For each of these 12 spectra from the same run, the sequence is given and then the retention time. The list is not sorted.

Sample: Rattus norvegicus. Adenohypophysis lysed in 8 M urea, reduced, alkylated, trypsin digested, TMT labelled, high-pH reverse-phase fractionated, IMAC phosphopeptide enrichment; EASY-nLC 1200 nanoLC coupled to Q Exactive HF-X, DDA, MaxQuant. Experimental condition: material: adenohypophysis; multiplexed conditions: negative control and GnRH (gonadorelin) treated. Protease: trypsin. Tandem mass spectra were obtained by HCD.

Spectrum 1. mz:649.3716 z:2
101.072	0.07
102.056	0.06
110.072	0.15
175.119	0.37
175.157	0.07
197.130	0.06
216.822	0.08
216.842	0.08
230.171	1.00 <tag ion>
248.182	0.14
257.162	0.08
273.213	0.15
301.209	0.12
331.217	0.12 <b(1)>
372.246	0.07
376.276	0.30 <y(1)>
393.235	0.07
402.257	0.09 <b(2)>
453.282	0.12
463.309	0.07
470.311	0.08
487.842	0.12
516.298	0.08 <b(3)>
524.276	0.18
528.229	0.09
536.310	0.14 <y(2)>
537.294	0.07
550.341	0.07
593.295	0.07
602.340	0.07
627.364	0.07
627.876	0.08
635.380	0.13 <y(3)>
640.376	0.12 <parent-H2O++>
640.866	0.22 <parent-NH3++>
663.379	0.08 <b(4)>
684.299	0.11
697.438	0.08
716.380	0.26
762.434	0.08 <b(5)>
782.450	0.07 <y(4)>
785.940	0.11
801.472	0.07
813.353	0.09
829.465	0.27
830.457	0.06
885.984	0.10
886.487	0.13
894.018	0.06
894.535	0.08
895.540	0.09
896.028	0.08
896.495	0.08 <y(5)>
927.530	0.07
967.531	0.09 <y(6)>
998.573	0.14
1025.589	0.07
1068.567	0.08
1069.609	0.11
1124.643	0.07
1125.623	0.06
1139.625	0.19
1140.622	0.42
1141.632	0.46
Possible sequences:
1. [TMT6plex]-TANFVC[Carbamidomethyl]K[TMT6plex] 99%
Looks chimeric with: [TMT6plex]-AATENIPVVR, 2+, precursor 649.89. Ions: 175.119 is y(1) | 372.246 is b(2) | 470.311 is y(4) | 602.340 is b(4) | 697.438 is y(6) | 716.380 is b(5) | 829.465 is b(6) | 927.530 is y(8) | 998.573 is y(9) | 1025.589 is b(8)
tR = 29.2 min

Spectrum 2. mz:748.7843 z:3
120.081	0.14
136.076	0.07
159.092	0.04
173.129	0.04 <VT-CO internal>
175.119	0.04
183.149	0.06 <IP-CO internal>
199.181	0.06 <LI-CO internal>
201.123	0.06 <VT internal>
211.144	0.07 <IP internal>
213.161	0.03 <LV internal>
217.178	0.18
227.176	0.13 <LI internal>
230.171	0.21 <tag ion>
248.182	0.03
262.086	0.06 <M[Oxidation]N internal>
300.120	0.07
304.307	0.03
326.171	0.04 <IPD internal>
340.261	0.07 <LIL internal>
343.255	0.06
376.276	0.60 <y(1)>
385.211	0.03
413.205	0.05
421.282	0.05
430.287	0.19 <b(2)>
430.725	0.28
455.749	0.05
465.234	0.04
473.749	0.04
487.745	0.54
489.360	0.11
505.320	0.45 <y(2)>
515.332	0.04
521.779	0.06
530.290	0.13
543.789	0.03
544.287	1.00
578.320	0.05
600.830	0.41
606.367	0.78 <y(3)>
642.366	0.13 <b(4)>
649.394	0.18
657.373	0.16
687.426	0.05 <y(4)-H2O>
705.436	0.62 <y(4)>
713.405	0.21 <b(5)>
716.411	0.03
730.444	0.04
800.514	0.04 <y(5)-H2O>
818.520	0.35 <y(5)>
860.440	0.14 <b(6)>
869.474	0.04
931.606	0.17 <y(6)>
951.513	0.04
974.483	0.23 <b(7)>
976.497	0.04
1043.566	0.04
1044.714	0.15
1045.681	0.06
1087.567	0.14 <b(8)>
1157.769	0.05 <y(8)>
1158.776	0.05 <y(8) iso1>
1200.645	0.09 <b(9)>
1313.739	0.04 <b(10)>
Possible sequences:
1. [TMT6plex]-SIPDAM[Oxidation]NLILLLVTEK[TMT6plex] 99%
tR = 57.0 min

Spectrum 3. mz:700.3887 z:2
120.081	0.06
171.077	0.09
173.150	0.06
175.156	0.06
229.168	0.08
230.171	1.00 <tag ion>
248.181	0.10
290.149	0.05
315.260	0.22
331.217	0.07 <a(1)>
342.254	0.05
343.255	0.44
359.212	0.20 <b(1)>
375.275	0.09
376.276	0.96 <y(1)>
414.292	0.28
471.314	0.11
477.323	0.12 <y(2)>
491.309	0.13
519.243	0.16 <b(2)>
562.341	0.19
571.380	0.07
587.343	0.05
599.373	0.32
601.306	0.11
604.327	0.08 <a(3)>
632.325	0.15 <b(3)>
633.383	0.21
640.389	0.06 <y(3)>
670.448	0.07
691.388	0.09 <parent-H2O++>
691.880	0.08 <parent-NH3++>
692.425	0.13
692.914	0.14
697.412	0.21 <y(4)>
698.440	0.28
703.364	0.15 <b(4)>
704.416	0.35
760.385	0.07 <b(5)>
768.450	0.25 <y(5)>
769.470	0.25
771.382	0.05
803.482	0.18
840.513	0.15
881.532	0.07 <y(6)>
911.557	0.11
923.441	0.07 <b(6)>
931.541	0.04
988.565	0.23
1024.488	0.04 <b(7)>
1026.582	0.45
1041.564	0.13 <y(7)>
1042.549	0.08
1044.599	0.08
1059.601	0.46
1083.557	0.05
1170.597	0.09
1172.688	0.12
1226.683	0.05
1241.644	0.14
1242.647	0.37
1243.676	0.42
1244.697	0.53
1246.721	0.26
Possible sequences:
1. [TMT6plex]-EC[Carbamidomethyl]IAGYTK[TMT6plex] 99%
tR = 27.8 min

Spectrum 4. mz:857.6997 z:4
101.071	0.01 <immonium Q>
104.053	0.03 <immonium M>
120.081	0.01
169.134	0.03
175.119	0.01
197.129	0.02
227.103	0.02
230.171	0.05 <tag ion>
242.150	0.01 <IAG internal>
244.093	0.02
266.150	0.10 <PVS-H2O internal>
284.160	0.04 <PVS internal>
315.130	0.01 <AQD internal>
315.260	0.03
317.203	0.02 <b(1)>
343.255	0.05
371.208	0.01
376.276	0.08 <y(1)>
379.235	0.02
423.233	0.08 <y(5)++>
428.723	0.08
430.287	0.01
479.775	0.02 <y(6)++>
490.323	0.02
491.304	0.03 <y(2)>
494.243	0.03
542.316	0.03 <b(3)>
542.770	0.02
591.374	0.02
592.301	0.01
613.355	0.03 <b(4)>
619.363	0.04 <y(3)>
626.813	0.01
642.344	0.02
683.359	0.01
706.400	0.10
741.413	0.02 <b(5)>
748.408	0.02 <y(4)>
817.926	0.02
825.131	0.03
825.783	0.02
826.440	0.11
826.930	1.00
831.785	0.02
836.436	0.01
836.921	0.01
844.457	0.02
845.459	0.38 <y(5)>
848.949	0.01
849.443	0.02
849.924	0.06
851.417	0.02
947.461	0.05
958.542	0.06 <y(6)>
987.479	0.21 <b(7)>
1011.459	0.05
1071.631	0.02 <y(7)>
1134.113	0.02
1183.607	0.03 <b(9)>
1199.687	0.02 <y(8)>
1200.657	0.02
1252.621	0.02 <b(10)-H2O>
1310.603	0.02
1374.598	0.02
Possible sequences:
1. [TMT6plex]-SPQAQDMPVSIAGGQTGC[Carbamidomethyl]TIQLLPEQDK[TMT6plex] 99%
tR = 47.3 min

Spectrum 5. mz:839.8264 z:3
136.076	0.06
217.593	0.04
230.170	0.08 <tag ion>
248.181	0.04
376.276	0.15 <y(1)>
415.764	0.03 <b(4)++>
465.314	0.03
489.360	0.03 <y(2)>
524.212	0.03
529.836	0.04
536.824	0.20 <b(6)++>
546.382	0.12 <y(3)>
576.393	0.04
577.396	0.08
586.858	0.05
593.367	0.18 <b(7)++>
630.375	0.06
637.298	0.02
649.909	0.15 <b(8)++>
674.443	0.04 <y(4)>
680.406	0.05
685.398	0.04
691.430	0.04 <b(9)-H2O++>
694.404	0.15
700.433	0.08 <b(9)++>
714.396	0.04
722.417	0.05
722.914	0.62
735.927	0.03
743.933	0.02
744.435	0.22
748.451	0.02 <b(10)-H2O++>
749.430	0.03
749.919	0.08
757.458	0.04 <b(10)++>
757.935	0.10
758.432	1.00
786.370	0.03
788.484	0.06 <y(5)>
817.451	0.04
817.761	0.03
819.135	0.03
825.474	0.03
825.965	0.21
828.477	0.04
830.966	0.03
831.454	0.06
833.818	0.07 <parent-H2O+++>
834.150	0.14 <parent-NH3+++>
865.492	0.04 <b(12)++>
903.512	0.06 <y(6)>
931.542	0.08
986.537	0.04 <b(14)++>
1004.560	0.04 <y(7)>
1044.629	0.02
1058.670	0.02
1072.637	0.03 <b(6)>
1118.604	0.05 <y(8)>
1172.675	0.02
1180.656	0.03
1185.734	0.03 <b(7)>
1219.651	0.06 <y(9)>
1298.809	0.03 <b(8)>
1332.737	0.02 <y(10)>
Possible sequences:
1. [TMT6plex]-K[TMT6plex]GGEIEILTNTDNQGIK[TMT6plex] 99%
tR = 39.9 min

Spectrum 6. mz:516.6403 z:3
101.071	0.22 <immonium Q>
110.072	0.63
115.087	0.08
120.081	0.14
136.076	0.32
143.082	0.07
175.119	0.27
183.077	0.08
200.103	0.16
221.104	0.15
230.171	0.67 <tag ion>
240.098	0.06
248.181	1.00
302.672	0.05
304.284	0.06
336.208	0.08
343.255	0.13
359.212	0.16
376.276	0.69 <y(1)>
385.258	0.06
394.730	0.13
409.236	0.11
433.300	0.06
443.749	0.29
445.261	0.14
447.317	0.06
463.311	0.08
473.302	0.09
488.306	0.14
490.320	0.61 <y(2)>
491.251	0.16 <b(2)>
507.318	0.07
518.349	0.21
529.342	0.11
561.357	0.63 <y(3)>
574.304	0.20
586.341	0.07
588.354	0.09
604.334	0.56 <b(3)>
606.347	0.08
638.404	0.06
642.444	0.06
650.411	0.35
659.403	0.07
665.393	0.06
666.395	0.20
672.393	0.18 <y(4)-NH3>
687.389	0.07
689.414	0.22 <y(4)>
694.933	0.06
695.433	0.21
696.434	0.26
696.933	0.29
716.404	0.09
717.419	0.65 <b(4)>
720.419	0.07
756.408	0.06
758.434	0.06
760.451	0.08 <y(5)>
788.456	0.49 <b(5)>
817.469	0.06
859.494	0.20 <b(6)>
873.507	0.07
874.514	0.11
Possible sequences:
1. [TMT6plex]-C[Carbamidomethyl]TLLAAQANK[TMT6plex] 99%
tR = 32.5 min

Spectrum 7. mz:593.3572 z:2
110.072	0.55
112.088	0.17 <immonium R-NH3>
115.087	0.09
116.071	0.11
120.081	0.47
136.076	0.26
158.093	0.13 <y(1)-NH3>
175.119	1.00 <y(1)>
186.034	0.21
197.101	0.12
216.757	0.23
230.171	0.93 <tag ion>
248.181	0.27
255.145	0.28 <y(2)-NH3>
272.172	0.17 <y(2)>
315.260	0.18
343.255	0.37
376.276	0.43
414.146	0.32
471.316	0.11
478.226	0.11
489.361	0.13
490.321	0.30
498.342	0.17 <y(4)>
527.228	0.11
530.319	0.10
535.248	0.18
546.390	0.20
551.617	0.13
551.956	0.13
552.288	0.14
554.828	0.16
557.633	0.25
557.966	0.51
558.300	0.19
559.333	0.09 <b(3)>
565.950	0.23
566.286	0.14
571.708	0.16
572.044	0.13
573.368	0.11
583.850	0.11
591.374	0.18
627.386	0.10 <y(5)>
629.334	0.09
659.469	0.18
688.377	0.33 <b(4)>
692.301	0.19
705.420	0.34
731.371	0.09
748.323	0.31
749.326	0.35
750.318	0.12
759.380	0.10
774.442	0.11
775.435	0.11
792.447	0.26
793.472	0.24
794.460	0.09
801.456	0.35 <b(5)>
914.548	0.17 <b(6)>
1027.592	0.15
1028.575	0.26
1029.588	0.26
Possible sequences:
1. [TMT6plex]-SLEEIIPR 98%
tR = 42.6 min

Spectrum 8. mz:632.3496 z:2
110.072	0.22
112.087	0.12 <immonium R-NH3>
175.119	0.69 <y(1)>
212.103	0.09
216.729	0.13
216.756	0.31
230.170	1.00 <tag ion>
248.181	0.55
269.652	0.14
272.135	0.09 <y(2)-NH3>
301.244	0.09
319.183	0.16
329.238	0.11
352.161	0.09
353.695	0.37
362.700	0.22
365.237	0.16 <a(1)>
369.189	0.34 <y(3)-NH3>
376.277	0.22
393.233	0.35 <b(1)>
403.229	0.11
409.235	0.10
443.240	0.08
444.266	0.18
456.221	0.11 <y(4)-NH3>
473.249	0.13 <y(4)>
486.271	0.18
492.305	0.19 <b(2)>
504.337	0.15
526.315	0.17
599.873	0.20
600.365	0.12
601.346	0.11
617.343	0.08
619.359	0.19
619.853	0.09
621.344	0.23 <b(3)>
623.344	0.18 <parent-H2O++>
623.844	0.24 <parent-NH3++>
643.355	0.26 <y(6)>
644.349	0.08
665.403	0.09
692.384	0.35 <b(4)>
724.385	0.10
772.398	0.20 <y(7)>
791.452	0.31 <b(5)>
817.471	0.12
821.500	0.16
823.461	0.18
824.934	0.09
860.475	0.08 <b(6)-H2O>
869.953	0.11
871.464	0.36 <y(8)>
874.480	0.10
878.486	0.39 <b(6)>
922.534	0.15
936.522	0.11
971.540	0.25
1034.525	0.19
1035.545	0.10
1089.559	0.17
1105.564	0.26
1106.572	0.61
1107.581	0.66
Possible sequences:
1. [TMT6plex]-YVEAVSPNR 99%
tR = 22.6 min

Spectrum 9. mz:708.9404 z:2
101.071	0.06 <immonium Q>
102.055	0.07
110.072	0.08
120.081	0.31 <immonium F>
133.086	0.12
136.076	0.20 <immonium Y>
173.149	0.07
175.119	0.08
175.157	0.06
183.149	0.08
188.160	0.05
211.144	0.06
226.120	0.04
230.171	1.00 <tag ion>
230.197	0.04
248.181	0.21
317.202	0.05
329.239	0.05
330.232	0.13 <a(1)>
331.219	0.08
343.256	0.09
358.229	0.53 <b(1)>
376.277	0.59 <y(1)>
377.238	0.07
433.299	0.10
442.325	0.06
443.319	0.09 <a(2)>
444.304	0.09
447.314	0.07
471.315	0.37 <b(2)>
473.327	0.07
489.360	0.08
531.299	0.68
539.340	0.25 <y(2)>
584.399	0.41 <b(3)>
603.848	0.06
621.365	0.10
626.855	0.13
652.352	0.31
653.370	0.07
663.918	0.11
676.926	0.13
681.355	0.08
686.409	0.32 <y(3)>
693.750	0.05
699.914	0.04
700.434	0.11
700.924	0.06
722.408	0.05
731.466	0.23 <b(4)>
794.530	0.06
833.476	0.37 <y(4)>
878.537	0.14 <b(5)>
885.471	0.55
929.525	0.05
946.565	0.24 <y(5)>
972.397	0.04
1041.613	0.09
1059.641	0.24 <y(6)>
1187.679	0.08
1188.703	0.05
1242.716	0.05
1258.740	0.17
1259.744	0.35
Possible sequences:
1. [TMT6plex]-QLLFFYK[TMT6plex] 99%
tR = 49.6 min

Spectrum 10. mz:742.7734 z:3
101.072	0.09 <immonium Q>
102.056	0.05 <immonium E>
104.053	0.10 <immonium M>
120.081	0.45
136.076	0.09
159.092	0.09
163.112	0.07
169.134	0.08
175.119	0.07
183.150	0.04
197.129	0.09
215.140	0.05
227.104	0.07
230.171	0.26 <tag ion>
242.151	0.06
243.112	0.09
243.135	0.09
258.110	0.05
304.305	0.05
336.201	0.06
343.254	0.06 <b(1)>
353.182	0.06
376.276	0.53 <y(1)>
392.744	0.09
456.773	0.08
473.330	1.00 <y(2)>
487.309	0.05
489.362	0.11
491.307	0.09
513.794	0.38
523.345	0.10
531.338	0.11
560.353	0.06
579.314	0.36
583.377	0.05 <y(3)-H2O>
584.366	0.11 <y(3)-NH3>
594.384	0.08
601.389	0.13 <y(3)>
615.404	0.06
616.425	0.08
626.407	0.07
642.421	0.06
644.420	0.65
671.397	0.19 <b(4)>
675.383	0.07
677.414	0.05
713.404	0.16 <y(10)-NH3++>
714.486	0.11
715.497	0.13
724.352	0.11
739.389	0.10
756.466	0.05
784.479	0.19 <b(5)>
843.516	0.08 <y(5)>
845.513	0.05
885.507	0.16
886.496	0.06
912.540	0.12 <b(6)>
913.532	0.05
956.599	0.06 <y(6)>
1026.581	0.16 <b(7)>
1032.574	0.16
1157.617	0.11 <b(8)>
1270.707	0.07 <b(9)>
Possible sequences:
1. [TMT6plex]-LQEALQNMLLELQPK[TMT6plex] 99%
tR = 56.7 min

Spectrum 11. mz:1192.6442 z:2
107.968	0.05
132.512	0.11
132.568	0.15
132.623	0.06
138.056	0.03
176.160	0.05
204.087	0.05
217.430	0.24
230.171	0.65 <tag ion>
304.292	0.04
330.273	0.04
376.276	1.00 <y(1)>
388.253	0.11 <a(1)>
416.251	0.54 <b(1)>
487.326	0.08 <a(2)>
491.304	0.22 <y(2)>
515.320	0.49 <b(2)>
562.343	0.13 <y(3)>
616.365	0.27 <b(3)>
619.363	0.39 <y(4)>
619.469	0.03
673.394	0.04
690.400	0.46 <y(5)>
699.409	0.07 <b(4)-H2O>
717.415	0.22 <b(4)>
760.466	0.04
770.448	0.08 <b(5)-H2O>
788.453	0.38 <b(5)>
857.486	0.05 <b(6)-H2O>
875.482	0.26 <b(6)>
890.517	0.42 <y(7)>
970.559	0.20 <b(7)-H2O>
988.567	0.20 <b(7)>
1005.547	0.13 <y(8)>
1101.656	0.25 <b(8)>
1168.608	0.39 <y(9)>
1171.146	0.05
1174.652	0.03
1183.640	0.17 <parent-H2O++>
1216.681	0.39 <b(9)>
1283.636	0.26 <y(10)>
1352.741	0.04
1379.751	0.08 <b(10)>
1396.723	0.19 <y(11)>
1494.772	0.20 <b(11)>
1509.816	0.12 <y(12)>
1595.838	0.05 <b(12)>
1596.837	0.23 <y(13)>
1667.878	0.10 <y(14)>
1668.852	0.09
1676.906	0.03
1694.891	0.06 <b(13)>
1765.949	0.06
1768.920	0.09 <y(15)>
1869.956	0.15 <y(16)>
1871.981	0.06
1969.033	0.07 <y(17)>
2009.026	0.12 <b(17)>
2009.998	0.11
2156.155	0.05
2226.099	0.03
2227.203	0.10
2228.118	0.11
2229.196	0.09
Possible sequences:
1. [TMT6plex]-WVTTASLLDYDTVAGADK[TMT6plex] 99%
tR = 49.9 min

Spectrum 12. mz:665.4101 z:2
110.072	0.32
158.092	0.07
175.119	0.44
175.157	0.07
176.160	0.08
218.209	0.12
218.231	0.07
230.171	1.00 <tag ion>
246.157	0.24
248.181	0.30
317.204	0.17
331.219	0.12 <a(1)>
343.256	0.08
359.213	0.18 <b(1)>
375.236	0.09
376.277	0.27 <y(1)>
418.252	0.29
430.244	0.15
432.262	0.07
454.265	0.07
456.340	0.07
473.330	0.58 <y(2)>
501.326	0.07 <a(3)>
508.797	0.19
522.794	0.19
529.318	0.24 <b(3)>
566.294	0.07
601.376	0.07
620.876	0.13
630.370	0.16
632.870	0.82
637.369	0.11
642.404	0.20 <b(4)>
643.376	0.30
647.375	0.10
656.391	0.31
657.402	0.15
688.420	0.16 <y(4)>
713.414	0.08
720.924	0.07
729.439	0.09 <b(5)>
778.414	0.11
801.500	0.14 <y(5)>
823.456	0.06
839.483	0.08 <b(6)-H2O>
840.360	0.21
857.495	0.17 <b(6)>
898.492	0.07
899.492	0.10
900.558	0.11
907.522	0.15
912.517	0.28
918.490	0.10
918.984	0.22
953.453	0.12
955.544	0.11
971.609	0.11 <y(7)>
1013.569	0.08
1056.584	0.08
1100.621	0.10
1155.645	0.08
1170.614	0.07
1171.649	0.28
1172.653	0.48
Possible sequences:
1. [TMT6plex]-EAVLSQPK[TMT6plex] 99%
tR = 26.4 min